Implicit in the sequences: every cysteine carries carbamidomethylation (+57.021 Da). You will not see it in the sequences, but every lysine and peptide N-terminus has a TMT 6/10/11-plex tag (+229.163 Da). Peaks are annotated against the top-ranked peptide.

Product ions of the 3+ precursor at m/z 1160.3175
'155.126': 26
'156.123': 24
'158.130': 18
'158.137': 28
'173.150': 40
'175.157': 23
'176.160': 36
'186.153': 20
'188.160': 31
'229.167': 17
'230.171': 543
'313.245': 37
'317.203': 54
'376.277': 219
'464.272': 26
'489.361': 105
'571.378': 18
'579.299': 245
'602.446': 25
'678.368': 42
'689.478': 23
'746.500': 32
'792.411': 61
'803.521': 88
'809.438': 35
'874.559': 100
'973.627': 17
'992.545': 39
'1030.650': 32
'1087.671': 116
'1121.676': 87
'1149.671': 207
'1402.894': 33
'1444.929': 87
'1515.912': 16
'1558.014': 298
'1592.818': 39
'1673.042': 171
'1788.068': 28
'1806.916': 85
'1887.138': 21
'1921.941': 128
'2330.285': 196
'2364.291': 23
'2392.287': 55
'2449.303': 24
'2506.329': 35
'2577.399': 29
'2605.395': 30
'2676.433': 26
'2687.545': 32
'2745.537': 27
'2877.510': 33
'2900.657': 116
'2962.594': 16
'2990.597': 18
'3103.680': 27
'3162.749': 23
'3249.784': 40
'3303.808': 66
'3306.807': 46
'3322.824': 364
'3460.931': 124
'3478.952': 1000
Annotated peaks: y1 +K (376.277) | y2 +L (489.361) | y3 +I (602.446) | y4 +S (689.478) | y5 +G (746.500) | y6 +G (803.521) | y7 +A (874.559) | y8 +V (973.627) | y9 +G (1030.650) | y10 +G (1087.671) | y11 +K (1444.929) | y12 +L (1558.014) | y13 +D (1673.042) | y14 +D (1788.068) | y15 +V (1887.138) | y19 (2330.285) | y20 +K (2687.545) | y22 +VN (2900.657) | y24 +FD (3162.749) | b1 +S (317.203) | b2 +F (464.272) | b3 +D (579.299) | b4 +V (678.368) | b5 +N (792.411) | b6 +K (1149.671) | b10 (1592.818) | b12 +VD (1806.916) | b13 +D (1921.941) | b15 +LK (2392.287) | b16 +G (2449.303) | b17 +G (2506.329) | b18 +V (2605.395) | b19 +A (2676.433) | b22 +GGS (2877.510) | b23 +I (2990.597) | b24 +L (3103.680) | a6 (1121.676) | a15 (2364.291) | a18 (2577.399) | a23 (2962.594) | parent (3478.952) | internal-VNK (571.378) | whole tag (230.171)
First choice: SFDVNKPGCEVDDLKGGVAGGSILK, confident, 99%
Modified residues: only the fixed ones; Precursor error: -0.2 ppm; Bond coverage: 21 of 24; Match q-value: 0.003; Residues whose order the peaks leave open: P7-E10

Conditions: Source organism: Homo sapiens. Sample conditions: strain: iPSC line with NKX2-1 GFP and SFTPC tdTomato reporters; material: iPSC-derived alveolar epithelial type 2 cells; genotype: doxycycline-inducible KRAS G12D in AAVS1; extract: whole proteome; tmt mix: doxycycline vs vehicle. The proteins were cleaved with trypsin. The spectra were recorded on Q Exactive HF-X. Peaks come from MaxQuant's processed lists, in which most multiply charged fragments are given as 1+.